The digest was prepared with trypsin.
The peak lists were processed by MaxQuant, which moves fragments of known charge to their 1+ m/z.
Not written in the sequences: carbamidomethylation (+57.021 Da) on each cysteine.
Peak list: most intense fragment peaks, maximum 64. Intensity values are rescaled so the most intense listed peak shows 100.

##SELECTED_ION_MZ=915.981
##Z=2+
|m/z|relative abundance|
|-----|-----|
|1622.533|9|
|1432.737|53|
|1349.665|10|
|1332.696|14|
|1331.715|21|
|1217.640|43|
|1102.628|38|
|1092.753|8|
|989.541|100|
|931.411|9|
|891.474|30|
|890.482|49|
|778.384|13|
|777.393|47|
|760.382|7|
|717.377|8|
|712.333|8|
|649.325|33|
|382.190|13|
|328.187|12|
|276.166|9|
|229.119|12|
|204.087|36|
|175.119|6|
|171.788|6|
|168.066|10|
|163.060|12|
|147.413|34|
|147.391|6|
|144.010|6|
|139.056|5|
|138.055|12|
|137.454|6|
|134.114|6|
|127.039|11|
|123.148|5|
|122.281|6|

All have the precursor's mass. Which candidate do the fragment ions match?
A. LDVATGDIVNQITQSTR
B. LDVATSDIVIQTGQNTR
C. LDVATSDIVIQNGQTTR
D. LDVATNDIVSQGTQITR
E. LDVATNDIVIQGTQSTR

Candidate E, LDVATNDIVIQGTQSTR. The matched b and y ions number 6 for A, 6 for B, 6 for C, 10 for D and 12 for E.

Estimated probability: 0.99
Matched peaks: 175.119 -> y1; 229.119 -> b2; 276.166 -> y2; 328.187 -> b3; 649.325 -> y6; 777.393 -> y7; 890.482 -> y8; 989.541 -> y9; 1102.628 -> y10; 1217.640 -> y11; 1331.715 -> y12; 1432.737 -> y13